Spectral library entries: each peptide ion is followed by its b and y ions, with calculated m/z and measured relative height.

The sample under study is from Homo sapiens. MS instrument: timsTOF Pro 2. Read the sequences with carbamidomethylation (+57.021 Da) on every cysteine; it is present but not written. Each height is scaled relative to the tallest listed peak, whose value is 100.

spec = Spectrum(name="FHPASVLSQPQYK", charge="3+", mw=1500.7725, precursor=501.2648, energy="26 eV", peaks={285.135: (31, "b2+"), 310.176: (32, "y2+"), 332.177: (41, "y5++"), 375.693: (26, "y6++"), 376.708: (13, "b7++"), 420.224: (36, "b8++"), 438.235: (14, "y3+"), 453.224: (50, "b4+"), 535.287: (100, "y4+"), 540.257: (6, "b5+"), 609.330: (31, "y11++"), 639.325: (29, "b6+"), 663.346: (40, "y5+"), 750.378: (67, "y6+"), 752.409: (13, "b7+"), 839.441: (23, "b8+"), 863.462: (20, "y7+")})

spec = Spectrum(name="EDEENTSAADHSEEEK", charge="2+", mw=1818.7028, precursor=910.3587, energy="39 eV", peaks={276.155: (19, "y2+"), 374.119: (18, "b3+"), 405.198: (100, "y3+"), 718.253: (23, "b6+"), 944.396: (29, "y8+"), 1102.465: (8, "y10+")})

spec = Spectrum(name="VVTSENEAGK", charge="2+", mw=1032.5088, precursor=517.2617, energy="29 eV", peaks={199.144: (2, "b2+"), 204.134: (1, "y2+"), 275.171: (5, "y3+"), 300.192: (5, "b3+"), 387.224: (1, "b4+"), 404.214: (4, "y4+"), 516.266: (1, "b5+"), 518.257: (8, "y5+"), 630.309: (1, "b6+"), 647.299: (11, "y6+"), 734.332: (29, "y7+"), 759.352: (1, "b7+"), 830.389: (1, "b8+"), 835.379: (100, "y8+"), 887.411: (1, "b9+"), 934.448: (7, "y9+")})

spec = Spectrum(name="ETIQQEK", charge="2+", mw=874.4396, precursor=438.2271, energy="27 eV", peaks={231.098: (69, "b2+"), 276.155: (42, "y2+"), 344.182: (6, "b3+"), 404.214: (42, "y3+"), 532.273: (86, "y4+"), 600.299: (22, "b5+"), 645.357: (100, "y5+"), 746.404: (29, "y6+")})

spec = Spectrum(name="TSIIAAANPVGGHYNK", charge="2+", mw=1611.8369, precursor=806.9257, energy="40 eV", peaks={302.171: (47, "b3+"), 415.255: (100, "b4+"), 628.366: (21, "b7+"), 871.442: (21, "y8+"), 985.485: (83, "y9+"), 1056.522: (19, "y10+")})

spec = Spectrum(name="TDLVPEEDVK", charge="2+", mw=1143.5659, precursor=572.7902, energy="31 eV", peaks={217.082: (16, "b2+"), 246.181: (9, "y2+"), 330.166: (36, "b3+"), 361.208: (15, "y3+"), 429.234: (8, "b4+"), 490.251: (11, "y4+"), 526.287: (6, "b5+"), 619.293: (4, "y5+"), 655.330: (3, "b6+"), 716.346: (100, "y6+"), 815.415: (8, "y7+"), 928.499: (16, "y8+"), 1043.526: (3, "y9+")})

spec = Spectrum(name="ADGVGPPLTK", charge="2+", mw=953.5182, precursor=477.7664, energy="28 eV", peaks={244.093: (20, "b3+"), 343.161: (37, "b4+"), 400.183: (12, "b5+"), 458.297: (30, "y4+"), 497.235: (35, "b6+"), 555.350: (56, "y5+"), 612.372: (100, "y6+"), 711.440: (6, "y7+"), 768.461: (57, "y8+"), 883.488: (27, "y9+")})

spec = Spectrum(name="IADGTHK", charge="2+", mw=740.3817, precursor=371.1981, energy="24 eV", peaks={284.172: (95, "y2+"), 385.219: (17, "y3+"), 442.241: (74, "y4+"), 557.268: (100, "y5+"), 595.283: (50, "b6+"), 628.305: (93, "y6+")})

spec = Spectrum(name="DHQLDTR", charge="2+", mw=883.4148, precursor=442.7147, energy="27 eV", peaks={253.093: (52, "b2+"), 276.167: (94, "y2+"), 381.152: (48, "b3+"), 391.194: (20, "y3+"), 494.236: (21, "b4+"), 504.278: (29, "y4+"), 609.263: (22, "b5+"), 632.336: (100, "y5+"), 710.310: (5, "b6+"), 769.395: (6, "y6+")})

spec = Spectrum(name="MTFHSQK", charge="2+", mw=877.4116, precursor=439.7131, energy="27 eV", peaks={362.203: (59, "y3+"), 499.262: (100, "y4+"), 517.223: (34, "b4+"), 604.255: (29, "b5+"), 646.331: (92, "y5+"), 732.313: (49, "b6+"), 747.378: (92, "y6+")})